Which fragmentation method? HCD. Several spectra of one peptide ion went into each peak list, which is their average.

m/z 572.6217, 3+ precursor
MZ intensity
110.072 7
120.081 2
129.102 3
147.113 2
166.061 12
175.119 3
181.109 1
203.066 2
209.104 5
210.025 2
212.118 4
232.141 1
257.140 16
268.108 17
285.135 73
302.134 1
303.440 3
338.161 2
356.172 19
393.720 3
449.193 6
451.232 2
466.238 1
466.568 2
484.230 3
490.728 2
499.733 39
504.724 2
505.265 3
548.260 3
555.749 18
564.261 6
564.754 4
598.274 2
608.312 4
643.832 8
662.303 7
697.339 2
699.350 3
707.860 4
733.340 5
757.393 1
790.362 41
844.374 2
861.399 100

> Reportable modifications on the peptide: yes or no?
Yep: carbamidomethylation on C14.

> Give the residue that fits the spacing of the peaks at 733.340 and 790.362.
The residue mass of glycine (G) is 57.021, which matches the gap of 57.022.

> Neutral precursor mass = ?
By the relation M = (m/z − 1.00728) × 3, M is 1714.843 Da.

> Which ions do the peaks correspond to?
110.072: imm. H | 120.081: imm. F | 175.119: y1 | 181.109: int HA-CO | 209.104: int HA | 232.141: y2 | 257.140: int FH-CO | 285.135: int FH | 356.172: int FHA | 449.193: y4 | 499.733: y10++ | 548.260: y5 | 564.754: y11-NH3++ | 662.303: y6 | 733.340: y7 | 790.362: y8 | 844.374: y9-NH3 | 861.399: y9

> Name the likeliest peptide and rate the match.
* QRGTKFHAGANVGC[Carbamidomethyl]GR: 99%

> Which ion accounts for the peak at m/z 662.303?
m/z 662.303 = y6; the last 6 residues (NVGCGR), charge 1+.

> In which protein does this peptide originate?
Large ribosomal subunit protein bL27 (rpmA, P0A7L8), residues 40 to 55.

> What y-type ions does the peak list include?
y1, y2, y4, y5, y6, y7, y8, y9 and y10.